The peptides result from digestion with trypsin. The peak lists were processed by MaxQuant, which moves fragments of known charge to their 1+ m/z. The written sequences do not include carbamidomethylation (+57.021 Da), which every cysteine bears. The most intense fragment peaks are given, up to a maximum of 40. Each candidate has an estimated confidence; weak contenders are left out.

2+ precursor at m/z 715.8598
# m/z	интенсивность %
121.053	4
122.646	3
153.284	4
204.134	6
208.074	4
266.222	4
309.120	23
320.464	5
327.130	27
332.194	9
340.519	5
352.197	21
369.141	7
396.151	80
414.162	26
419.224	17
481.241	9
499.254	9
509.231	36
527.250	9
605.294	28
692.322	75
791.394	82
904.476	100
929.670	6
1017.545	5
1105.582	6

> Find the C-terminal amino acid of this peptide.
It is lysine (K).

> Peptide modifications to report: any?
Modified: yes (cyclisation to pyroglutamate on the N-terminus).

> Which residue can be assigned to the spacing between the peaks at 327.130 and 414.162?
A residue mass of 87.032, that of serine (S), matches the observed gap of 87.032.

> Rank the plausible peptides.
[Gln->pyro-Glu]-QSQSIIVSGESGAGK
Est. probability: 99%
Could also be: n/a

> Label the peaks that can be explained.
| m/z | ion |
|---|---|
| 204.134 | y2 |
| 309.120 | b3-H2O |
| 327.130 | b3 |
| 332.194 | y4 |
| 396.151 | b4-H2O |
| 414.162 | b4 |
| 419.224 | y5 |
| 499.254 | a5 |
| 509.231 | b5-H2O |
| 527.250 | b5 |
| 605.294 | y7 |
| 692.322 | y8 |
| 791.394 | y9 |
| 904.476 | y10 |
| 1017.545 | y11 |

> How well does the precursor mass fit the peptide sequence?
Taking 715.8597 as the calculated m/z, the error equals +0.1 ppm.

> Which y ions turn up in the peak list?
y2, y4, y5, y7, y8, y9, y10 and y11.